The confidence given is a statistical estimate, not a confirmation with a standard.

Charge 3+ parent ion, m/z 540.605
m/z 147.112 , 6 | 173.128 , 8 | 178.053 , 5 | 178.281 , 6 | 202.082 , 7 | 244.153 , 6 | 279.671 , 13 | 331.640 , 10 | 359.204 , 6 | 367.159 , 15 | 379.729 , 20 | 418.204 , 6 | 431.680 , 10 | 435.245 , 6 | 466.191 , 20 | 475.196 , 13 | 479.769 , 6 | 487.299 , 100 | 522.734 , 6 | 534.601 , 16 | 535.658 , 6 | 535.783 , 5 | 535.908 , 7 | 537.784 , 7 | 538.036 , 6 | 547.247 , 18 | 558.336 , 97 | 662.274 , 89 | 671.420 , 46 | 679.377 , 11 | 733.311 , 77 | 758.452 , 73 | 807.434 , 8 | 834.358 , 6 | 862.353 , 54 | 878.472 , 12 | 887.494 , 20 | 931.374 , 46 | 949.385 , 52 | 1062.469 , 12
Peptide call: RSSSEDAESLAPRSK (very high, 99%)
Elemental formula: C64H110N22O27; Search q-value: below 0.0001; Organism: Homo sapiens; Residues the ladder does not order: R1-S4, P12-S14
Fragment matches: 147.112 [y1+]; 244.153 [y4++]; 279.671 [y5++]; 331.640 [b6++]; 367.159 [b7++]; 379.729 [y7++]; 418.204 [b4+]; 431.680 [b8++]; 435.245 [y8-H2O++]; 466.191 [b9-H2O++]; 475.196 [b9++]; 479.769 [y9++]; 487.299 [y4+]; 522.734 [b10-H2O++]; 534.601 [precursor-H2O+++]; 547.247 [b5+]; 558.336 [y5+]; 662.274 [b6+]; 671.420 [y6+]; 733.311 [b7+]; 758.452 [y7+]; 834.358 [a8+]; 862.353 [b8+]; 887.494 [y8+]; 931.374 [b9-H2O+]; 949.385 [b9+]; 1062.469 [b10+]

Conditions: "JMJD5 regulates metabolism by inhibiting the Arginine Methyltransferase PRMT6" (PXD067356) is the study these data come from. Species listed for the study: Homo sapiens and Mus musculus. Recorded for this sample: genotype: JMJD5 catalytically dead mutant. Protease used: trypsin. The spectra come from Orbitrap Fusion Lumos, and fragmentation was by HCD.